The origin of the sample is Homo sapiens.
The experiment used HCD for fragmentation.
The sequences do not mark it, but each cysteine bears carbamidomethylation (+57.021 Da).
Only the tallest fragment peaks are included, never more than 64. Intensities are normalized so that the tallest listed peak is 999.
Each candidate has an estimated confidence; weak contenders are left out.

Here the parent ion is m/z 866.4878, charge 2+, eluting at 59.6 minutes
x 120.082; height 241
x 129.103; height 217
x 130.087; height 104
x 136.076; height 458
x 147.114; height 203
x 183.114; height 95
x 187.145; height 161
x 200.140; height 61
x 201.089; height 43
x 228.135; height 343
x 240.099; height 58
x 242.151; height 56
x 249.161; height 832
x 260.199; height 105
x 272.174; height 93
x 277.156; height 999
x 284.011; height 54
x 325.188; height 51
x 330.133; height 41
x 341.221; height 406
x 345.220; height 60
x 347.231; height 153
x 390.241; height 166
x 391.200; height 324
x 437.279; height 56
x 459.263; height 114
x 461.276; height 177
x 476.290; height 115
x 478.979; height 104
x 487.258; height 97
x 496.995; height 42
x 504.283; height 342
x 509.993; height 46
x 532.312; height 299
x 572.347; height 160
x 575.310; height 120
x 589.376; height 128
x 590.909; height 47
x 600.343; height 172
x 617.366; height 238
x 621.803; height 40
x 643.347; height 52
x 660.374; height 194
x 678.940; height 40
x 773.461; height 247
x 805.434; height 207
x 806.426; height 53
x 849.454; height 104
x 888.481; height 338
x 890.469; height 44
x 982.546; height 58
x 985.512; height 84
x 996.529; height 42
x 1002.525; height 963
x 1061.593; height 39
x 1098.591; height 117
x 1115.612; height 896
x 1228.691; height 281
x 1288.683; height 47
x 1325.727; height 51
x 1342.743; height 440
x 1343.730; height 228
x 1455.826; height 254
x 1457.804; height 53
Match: IYLNLLNDLQANSLK
Match probability: 99%
Lower-ranked matches: none found
Modifications: none | Molecular formula: C78H130N20O24 | Mass error: +2.5 ppm | Matched intensity: 80% | Bonds covered: 13 of 14 | Taxon: Homo sapiens | Order not shown by the fragments: I1-Y2
Ions assigned: b2 at 277.156, y9 at 1002.525, y10 at 1115.612, a2 at 249.161, Y immonium at 136.076, y12 at 1342.743, int(LNL) at 341.221, int(LN) at 228.135, b4 at 504.283, y8 at 888.481, int(YLN) at 391.200, y5 at 532.312, y11 at 1228.691, y13 at 1455.826, y7 at 773.461, b5 at 617.366, y1-H2O at 129.103, y1 at 147.114, y6 at 660.374, y4 at 461.276, b5-NH3 at 600.343, b3 at 390.241, y3 at 347.231, a5 at 589.376, y10-NH3 at 1098.591, a4 at 476.290, y2 at 260.199, y1-NH3 at 130.087, b4-NH3 at 487.258, y9-NH3 at 985.512, int(LN-CO) at 200.140, int(LQ) at 242.151, y6-NH3 at 643.347, y12-NH3 at 1325.727